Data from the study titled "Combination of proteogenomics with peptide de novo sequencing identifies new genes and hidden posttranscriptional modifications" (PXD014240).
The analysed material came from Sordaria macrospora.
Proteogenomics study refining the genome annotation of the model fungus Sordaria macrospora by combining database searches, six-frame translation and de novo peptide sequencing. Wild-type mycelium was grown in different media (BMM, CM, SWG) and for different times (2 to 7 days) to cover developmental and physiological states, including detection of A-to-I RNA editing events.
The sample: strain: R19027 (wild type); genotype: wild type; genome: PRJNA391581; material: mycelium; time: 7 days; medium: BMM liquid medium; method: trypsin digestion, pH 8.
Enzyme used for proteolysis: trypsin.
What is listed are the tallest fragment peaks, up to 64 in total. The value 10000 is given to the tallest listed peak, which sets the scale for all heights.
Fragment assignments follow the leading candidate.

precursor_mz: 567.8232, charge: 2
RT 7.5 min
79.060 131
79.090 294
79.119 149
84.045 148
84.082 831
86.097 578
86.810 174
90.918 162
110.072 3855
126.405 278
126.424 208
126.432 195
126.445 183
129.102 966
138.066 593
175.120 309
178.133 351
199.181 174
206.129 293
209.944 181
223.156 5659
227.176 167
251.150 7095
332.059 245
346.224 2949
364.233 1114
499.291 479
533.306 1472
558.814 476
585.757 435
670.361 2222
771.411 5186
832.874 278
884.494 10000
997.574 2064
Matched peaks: 86.097 imm(L/I), 110.072 imm(H), 175.120 y1, 199.181 internal LI-CO, 223.156 a2, 227.176 internal LI, 251.150 b2, 346.224 b3-H2O, 364.233 b3, 499.291 y9²⁺, 533.306 y5, 558.814 prec-H2O²⁺, 670.361 y6, 771.411 y7, 884.494 y8, 997.574 y9
Assignment: HLITHGITSR
Chance of being right: 99%
Alternatives: n/a
Modifications: none
Error: +1.2 ppm
Explained intensity: 88%
Cleavages seen: 6 of 9
Protein match: Exo-1,4-beta-D-glucosaminidase (SMACR_05835, A0A8S8ZJT7)
Location: 127-136
Organism: Sordaria macrospora
Observed mass: 1133.632 Da
Peptide ends: one end was not made by the enzyme
Residues the ladder does not order: G6-S9